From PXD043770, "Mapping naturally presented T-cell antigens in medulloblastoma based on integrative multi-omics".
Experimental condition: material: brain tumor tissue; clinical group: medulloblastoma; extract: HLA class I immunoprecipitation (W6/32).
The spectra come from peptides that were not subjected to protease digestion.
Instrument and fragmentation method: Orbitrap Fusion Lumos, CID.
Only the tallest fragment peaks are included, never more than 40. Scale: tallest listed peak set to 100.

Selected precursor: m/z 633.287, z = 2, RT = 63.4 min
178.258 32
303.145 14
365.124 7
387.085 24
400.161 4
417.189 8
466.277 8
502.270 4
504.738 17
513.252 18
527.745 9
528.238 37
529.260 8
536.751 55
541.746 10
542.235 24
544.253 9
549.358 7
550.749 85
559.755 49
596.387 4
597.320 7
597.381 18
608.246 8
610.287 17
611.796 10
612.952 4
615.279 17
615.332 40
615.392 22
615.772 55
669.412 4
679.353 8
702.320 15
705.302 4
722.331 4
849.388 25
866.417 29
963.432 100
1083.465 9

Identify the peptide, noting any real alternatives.
[-17.0265]-QEFRASFNHF
Posterior probability: 99%
Other candidates: nothing close

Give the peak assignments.
y2 303.145
y3 417.189
y6 722.331
y8^2+ 513.252
b4 544.253
b6 702.320
b7 849.388
b8 963.432
b9^2+ 550.749
y3-NH3 400.161
y6-NH3 705.302
y8-NH3^2+ 504.738
b9-NH3 1083.465
b9-H2O^2+ 541.746
b9-NH3^2+ 542.235